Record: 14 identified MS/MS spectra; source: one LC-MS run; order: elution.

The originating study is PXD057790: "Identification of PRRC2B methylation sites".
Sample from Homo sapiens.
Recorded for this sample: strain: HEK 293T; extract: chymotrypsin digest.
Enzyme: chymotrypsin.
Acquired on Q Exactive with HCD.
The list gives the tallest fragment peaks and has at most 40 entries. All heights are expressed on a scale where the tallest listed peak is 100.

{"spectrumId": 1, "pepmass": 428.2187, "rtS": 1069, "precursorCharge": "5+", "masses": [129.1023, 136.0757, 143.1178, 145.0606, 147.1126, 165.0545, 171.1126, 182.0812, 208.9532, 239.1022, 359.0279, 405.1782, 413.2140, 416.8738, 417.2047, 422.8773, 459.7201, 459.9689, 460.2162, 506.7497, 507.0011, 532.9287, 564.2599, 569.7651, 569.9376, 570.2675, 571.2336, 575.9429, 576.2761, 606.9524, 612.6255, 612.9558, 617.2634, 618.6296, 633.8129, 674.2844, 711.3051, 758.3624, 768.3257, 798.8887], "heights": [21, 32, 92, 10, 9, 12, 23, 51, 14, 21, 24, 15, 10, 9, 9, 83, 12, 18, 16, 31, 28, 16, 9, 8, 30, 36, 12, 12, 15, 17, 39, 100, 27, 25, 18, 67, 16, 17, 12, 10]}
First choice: LGIQESKDSRSKEEHHEK
ID confidence: 90%
Matched peaks:
129.10  y1-H2O
143.12  a2
147.11  y1
171.11  b2
413.21  y3
422.88  y10 3+
459.72  y7-H2O 2+
460.22  y7-NH3 2+
532.93  y13 3+
575.94  y14 3+
576.28  y14 3+ M+1
618.63  y15 3+
633.81  y10 2+
798.89  y13 2+
Further peaks fit a co-eluting peptide: SGDRSGGGY, charge 2, m/z 428.18; its peaks: b2 145.06, y1 182.08, y2 239.10, b7 617.26, b8 674.28, y7 711.31, y8 768.33

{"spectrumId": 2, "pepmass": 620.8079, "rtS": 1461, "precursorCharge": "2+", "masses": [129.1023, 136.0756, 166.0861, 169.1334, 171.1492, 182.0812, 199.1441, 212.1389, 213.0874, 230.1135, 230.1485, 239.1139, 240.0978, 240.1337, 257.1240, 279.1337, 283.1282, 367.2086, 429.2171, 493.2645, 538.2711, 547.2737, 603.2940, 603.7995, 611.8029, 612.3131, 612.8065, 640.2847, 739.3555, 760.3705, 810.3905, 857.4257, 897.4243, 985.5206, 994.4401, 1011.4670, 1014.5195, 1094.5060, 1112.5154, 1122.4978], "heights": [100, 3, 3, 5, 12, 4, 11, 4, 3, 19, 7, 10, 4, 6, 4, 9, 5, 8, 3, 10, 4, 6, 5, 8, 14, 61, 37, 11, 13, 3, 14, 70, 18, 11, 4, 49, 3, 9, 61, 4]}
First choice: KTNSAVRTC[+57.0215]GF
ID confidence: 99%
Matched peaks:
166.09  y1
212.14  b2-H2O
230.15  b2
538.27  b10 2+
611.80  parent-H2O 2+
640.28  y5
739.36  y6
810.39  y7
897.42  y8
994.44  y9-NH3
1011.47  y9
1094.51  y10-H2O
1112.52  y10

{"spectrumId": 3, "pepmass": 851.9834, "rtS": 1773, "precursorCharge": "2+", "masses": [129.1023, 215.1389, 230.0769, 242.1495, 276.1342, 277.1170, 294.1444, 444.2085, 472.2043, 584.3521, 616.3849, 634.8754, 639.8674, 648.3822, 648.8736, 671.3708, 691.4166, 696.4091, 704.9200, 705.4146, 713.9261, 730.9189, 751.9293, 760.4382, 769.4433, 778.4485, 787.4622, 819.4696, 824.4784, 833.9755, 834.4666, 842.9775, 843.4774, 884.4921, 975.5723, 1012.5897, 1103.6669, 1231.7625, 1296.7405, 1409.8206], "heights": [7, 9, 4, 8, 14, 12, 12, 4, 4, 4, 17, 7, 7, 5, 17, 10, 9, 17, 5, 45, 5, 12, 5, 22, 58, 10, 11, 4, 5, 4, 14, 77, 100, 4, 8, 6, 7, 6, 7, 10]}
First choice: ELGGDKKRKGQVIQF
ID confidence: 99%
Matched peaks:
215.14  a2
230.08  GGD internal
242.15  IQ internal
276.13  y2-H2O
277.12  y2-NH3
294.14  y2
444.21  a5
472.20  b5
616.38  y10 2+
639.87  b12-H2O 2+
648.87  b12 2+
696.41  b13-H2O 2+
705.41  b13 2+
730.92  y13 2+
760.44  b14-H2O 2+
769.44  b14 2+
787.46  y14 2+
819.47  y7
842.98  parent-H2O 2+
843.48  parent-NH3 2+
884.49  b8
975.57  y8
1012.59  b9
1103.67  y9
1231.76  y10
1296.74  b12
1409.82  b13

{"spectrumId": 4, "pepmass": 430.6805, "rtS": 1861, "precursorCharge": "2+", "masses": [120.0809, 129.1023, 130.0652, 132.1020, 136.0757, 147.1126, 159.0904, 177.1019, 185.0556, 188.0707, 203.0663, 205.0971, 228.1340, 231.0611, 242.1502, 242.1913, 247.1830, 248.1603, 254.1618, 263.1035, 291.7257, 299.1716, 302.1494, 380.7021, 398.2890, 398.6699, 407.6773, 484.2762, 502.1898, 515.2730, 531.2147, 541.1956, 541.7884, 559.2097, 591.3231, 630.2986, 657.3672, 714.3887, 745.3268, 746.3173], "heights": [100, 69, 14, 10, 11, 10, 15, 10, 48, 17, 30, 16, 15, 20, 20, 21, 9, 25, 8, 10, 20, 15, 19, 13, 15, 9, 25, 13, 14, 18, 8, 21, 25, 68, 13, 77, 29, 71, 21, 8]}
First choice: DDDRGPW
ID confidence: 99%
Matched peaks:
159.09  Imm-W
203.07  a2
205.10  y1
231.06  b2
302.15  y2
502.19  b4
515.27  y4
531.21  a5
541.20  b5-H2O
559.21  b5
630.30  y5
745.33  y6

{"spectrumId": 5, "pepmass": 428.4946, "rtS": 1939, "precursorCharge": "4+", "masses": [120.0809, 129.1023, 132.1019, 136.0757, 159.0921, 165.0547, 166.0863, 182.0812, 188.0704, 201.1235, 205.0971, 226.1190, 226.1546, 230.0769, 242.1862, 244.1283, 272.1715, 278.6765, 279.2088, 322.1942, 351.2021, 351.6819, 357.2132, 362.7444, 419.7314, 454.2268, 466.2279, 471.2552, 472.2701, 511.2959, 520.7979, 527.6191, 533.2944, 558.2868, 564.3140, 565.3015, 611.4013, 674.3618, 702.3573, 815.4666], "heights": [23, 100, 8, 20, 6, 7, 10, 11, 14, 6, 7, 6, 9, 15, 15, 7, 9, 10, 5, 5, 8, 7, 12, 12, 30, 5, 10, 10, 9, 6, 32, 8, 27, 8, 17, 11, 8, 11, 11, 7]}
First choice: IKDNISPKLHVDKGF
ID confidence: 99%
Matched peaks:
120.08  Imm-F
166.09  y1
205.10  y2-H2O
242.19  b2
351.20  y3
351.68  y6 2+
357.21  b3
454.23  b4-NH3
466.23  y4
471.26  b4
472.27  y8 2+
520.80  y9 2+
533.29  y14 3+
564.31  y10 2+
565.30  y5
702.36  y6

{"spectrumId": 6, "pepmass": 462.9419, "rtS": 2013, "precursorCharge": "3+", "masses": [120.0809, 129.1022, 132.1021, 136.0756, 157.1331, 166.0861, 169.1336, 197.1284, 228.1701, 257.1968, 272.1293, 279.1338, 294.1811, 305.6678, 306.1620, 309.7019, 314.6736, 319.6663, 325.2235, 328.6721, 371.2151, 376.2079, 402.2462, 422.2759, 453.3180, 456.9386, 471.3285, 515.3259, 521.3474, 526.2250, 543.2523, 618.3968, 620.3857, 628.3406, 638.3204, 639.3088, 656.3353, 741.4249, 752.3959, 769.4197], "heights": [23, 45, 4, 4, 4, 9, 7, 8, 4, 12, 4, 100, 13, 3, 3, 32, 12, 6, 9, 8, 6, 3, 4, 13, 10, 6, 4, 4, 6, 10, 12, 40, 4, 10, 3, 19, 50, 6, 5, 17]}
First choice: QERELLPVKKF
ID confidence: 99%
Matched peaks:
120.08  Imm-F
166.09  y1
169.13  PV-CO internal
197.13  PV internal
228.17  VK internal
257.20  KK internal
272.13  b4 2+
294.18  y2
309.70  y5 2+
319.67  b5-H2O 2+
325.22  PVK internal
328.67  b5 2+
376.21  b6-H2O 2+
422.28  y3
453.32  PVKK internal
456.94  parent-H2O 3+
521.35  y4
526.23  b4-NH3
543.25  b4
618.40  y5
628.34  a5
638.32  b5-H2O
639.31  b5-NH3
656.34  b5
741.42  a6
752.40  b6-NH3
769.42  b6

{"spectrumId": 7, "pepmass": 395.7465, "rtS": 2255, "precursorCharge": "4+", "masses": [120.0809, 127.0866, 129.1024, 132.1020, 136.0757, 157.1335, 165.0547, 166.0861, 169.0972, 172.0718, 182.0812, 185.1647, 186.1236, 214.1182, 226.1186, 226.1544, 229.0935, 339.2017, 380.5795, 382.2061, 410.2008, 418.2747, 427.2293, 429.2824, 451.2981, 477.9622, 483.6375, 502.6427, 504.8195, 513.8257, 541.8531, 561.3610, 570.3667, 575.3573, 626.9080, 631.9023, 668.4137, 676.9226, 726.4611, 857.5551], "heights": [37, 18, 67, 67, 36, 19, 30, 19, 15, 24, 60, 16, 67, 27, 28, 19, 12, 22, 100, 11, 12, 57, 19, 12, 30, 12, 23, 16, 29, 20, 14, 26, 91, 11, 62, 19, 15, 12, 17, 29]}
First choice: GGNVLGPKSVARIAKL
ID confidence: 90%
Matched peaks:
132.10  y1
172.07  GN internal
186.12  NV-CO internal
214.12  NV internal
226.15  PK internal
229.09  b3
380.58  y11 3+
418.27  y12 3+
429.28  y8 2+
451.30  y13 3+
541.85  y10 2+
561.36  y11-H2O 2+
570.37  y11 2+
626.91  y12 2+
857.56  y8

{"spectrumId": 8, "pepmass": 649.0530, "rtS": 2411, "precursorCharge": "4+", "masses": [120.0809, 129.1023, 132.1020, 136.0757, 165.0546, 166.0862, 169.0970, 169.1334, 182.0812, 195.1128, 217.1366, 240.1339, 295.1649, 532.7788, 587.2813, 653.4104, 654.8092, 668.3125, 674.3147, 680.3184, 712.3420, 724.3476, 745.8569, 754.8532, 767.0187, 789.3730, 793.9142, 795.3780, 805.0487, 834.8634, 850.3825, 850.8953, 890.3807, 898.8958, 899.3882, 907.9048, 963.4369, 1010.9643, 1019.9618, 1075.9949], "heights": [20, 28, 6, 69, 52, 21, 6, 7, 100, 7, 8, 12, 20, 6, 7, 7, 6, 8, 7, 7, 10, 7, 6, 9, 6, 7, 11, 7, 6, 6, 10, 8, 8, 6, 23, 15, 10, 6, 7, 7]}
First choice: EKEAERLAHEDAEC[+57.0215]EKLMELY
ID confidence: 90%
Matched peaks:
136.08  Imm-Y
182.08  y1
240.13  b2-H2O
295.16  y2
532.78  b9 2+
654.81  b11 2+
680.32  b17 3+
745.86  b13-H2O 2+
754.85  b13 2+
767.02  b19 3+
834.86  b14 2+
890.38  b15-H2O 2+
899.39  b15 2+
963.44  b16 2+
1010.96  b17-H2O 2+
1019.96  b17 2+

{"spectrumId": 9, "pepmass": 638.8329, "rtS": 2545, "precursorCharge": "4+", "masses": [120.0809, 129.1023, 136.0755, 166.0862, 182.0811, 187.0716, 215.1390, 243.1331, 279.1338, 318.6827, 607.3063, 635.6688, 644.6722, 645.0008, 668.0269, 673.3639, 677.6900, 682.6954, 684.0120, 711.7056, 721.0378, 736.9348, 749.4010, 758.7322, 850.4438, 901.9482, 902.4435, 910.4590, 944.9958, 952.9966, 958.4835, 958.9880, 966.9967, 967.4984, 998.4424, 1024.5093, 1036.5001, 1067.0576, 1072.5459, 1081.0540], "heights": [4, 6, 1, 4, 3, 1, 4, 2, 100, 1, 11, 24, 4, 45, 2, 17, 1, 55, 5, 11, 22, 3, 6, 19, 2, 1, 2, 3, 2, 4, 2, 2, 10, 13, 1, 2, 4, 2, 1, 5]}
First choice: LDPRRPEIPTEQSREENLIPY
ID confidence: 90%
Matched peaks:
136.08  Imm-Y
182.08  y1
215.14  EI-CO internal
243.13  EI internal
279.13  y2
721.04  b18 3+
758.73  b19 3+
958.48  b16-H2O 2+
958.99  b16-H2O 2+ M+1
967.50  b16 2+
1024.51  b17 2+
1072.55  b18-NH3 2+
1081.05  b18 2+

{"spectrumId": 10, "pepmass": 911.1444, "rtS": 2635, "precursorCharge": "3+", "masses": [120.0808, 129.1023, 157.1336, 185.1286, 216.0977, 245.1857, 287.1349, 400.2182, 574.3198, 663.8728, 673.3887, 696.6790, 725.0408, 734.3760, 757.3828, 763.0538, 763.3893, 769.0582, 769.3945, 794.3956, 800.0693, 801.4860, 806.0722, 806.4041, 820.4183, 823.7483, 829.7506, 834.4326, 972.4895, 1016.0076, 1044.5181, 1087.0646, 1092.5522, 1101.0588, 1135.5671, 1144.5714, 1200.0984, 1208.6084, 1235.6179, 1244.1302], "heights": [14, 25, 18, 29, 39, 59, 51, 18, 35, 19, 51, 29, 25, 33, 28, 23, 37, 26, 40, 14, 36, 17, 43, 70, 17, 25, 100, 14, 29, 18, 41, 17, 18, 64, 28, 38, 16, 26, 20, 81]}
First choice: SSSAKIVKPNGEKPDEFESGISQALL
ID confidence: 90%
Matched peaks:
120.08  Imm-F
157.13  AL-CO internal
185.13  AL internal
216.10  SQ internal
245.19  y2
287.13  SQA internal
400.22  ISQA internal
574.32  b6
663.87  b13 2+
673.39  b7
801.49  b8
834.43  b16 2+
972.49  b18 2+
1016.01  b19 2+
1044.52  b20 2+
1092.55  b21-NH3 2+
1101.06  b21 2+
1135.57  b22-H2O 2+
1144.57  b22 2+
1200.10  b23-NH3 2+
1208.61  b23 2+
1235.62  b24-NH3 2+
1244.13  b24 2+

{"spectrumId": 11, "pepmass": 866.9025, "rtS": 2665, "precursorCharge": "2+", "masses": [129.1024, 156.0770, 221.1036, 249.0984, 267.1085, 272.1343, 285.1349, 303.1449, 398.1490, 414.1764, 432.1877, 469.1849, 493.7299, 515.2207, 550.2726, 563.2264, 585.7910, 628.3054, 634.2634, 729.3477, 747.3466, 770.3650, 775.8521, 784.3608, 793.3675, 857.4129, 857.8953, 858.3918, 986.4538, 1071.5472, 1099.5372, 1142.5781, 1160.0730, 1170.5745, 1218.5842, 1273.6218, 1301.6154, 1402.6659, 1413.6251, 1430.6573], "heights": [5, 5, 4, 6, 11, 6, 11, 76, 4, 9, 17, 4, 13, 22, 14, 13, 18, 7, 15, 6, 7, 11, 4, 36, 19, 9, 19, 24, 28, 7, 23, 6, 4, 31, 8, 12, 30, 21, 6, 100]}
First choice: RDQDLTQEIAMEHF
ID confidence: 99%
Matched peaks:
249.10  EH-H2O internal
267.11  EH internal
272.13  b2
285.13  y2-H2O
303.14  y2
398.15  MEH internal
414.18  y3-H2O
432.19  y3
469.18  AMEH internal
493.73  b8 2+
515.22  b4
550.27  b9 2+
563.23  y4
585.79  b10 2+
628.31  b5
634.26  y5
729.35  b6
747.35  y6
775.85  b13-NH3 2+
784.36  b13 2+
857.41  b7
857.90  parent-H2O 2+
858.39  parent-NH3 2+
986.45  b8
1071.55  a9
1099.54  b9
1142.58  a10
1170.57  b10
1218.58  y10
1273.62  a11
1301.62  b11
1402.67  a12
1413.63  b12-NH3
1430.66  b12

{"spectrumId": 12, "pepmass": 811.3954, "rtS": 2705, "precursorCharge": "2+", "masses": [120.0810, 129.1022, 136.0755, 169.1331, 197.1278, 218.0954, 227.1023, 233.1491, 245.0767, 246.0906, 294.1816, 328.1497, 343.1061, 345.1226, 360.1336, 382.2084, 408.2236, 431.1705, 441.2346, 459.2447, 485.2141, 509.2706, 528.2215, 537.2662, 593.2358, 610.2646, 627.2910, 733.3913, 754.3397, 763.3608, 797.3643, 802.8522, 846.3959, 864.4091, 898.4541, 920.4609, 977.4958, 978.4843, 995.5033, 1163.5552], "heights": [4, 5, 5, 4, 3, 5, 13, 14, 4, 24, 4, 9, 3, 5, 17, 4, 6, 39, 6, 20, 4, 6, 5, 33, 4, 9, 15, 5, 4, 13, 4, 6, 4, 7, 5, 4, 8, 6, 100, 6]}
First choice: NMNAPVPPVNEPETL
ID confidence: 99%
Matched peaks:
169.13  PV-CO internal
197.13  PV internal
218.10  a2
227.10  EP internal
233.15  y2
246.09  b2
294.18  PVP internal
328.15  PET internal
343.11  b3-NH3
360.13  b3
382.21  NAPV internal
408.22  PPVN internal
431.17  b4
441.23  y4-H2O
459.24  y4
528.22  b5
537.27  PPVNE internal
610.26  b6-NH3
627.29  b6
898.45  y8
920.46  b9
977.50  y9-H2O
978.48  y9-NH3
995.50  y9
1163.56  b11

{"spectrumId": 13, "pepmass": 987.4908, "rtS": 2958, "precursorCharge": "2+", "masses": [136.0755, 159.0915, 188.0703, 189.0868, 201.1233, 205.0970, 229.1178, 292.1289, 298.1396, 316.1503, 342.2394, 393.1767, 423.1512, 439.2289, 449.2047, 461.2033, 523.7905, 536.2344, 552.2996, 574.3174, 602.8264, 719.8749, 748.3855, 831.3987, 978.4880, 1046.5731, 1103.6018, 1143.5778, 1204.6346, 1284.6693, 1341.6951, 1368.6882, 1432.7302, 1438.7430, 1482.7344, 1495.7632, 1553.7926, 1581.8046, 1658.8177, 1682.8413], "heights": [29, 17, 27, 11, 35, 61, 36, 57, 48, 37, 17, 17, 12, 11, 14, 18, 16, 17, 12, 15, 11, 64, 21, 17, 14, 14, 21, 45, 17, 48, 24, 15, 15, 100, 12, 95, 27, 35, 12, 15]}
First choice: DLSYGPGPSLRPQNVTSW
ID confidence: 99%
Matched peaks:
136.08  Imm-Y
159.09  Imm-W
189.09  TS internal
201.12  a2
205.10  y1
229.12  b2
292.13  y2
298.14  b3-H2O
316.15  b3
393.18  y3
439.23  PQNV internal
461.20  b4-H2O
536.23  b5
719.87  y13 2+
748.39  y14 2+
831.40  y7
978.49  parent-H2O 2+
1143.58  b11
1284.67  y11
1341.70  y12
1368.69  b13
1438.74  y13
1482.73  b14
1495.76  y14
1581.80  b15
1658.82  y15
1682.84  b16

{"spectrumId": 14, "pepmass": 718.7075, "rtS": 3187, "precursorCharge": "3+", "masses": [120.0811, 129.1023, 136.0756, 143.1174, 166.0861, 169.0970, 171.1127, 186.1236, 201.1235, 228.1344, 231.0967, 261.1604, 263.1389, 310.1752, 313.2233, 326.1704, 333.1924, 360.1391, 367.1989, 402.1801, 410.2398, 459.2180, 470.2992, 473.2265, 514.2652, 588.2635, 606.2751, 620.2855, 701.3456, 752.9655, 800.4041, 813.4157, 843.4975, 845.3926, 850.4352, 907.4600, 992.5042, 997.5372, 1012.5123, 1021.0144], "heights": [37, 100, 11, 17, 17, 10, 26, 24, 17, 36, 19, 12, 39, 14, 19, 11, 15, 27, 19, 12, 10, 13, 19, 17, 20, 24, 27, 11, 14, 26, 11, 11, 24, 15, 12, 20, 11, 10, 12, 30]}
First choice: IGGLNTETNEKALEAVFGKY
ID confidence: 99%
Matched peaks:
120.08  Imm-F
136.08  Imm-Y
143.12  a2
171.11  b2
228.13  b3
310.18  y2
313.22  KAL internal
333.19  FGK internal
367.20  y3
514.27  y4
813.42  y7
850.44  y15 2+
907.46  y16 2+
992.50  y18 2+
997.54  y9
1012.51  y19-NH3 2+
1021.01  y19 2+